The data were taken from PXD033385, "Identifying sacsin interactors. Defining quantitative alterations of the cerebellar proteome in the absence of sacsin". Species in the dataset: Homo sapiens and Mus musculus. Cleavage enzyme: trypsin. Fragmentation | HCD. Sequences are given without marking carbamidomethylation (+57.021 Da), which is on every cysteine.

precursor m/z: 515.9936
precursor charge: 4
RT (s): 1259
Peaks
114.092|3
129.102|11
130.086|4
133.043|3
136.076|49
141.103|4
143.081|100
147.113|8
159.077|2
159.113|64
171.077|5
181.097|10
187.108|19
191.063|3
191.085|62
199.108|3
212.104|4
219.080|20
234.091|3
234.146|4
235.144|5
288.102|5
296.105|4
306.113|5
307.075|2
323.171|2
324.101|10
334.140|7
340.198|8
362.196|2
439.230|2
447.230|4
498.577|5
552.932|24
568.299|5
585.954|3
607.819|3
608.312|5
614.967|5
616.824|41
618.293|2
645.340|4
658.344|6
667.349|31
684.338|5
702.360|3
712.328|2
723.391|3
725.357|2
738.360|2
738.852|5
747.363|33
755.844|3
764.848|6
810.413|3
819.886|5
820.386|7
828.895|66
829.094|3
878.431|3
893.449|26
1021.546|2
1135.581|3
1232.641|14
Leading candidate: SMSVYCTPNKPSRTSMSK
Confidence: high
Formula: C84H141N25O29S3 | Precursor mass error: -1.8 ppm | Matched intensity: 77% | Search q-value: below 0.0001 | Observed mass: 2059.945 Da | Order taken from the database: S1-M2, P11-M16
Interpreted peaks: y14++ 828.895, int(SV-CO) 159.113, a2 191.085, immonium Y 136.076, y11++ 616.824, y13++ 747.363, y12++ 667.349, y8 893.449, y14+++ 552.932, b2 219.080, int(SV) 187.108, y11 1232.641, y1-H2O 129.102, int(YC) 324.101, int(TP-H2O) 181.097, y1 147.113, int(PNK) 340.198, y14-NH3++ 820.386, y12-H2O++ 658.344, y13-NH3++ 738.852, b3-H2O 288.102, y16+++ 614.967, y10++ 568.299, y14-H2O++ 819.886, y13+++ 498.577, y11-NH3++ 608.312, b3 306.113, y1-NH3 130.086, int(PN) 212.104, y8++ 447.230, int(YC-CO) 296.105, y2 234.146, immonium C(cam) 133.043, int(TP) 199.108, y11-H2O++ 607.819, y15+++ 585.954, y15++ 878.431, y10 1135.581, y9 1021.546, y13-H2O++ 738.360